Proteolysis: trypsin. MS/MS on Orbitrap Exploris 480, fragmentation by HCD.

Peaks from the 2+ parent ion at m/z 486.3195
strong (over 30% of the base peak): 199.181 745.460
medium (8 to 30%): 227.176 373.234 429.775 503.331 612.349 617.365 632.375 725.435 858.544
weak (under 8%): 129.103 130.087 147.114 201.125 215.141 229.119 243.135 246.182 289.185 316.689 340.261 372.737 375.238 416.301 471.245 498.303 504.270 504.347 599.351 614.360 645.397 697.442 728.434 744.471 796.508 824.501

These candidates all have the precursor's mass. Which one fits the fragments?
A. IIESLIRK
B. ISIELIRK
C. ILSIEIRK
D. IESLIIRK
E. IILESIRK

E

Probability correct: 99%
Peak assignments:
  129.103 y1-H2O
  130.087 y1-NH3
  147.114 y1
  199.181 a2
  201.125 internal-SI
  215.141 internal-LE-CO
  227.176 b2
  243.135 internal-LE
  316.689 y5²⁺
  340.261 b3
  373.234 y6²⁺
  416.301 y3
  429.775 y7²⁺
  503.331 y4
  614.360 y5-H2O
  632.375 y5
  728.434 y6-NH3
  745.460 y6
  858.544 y7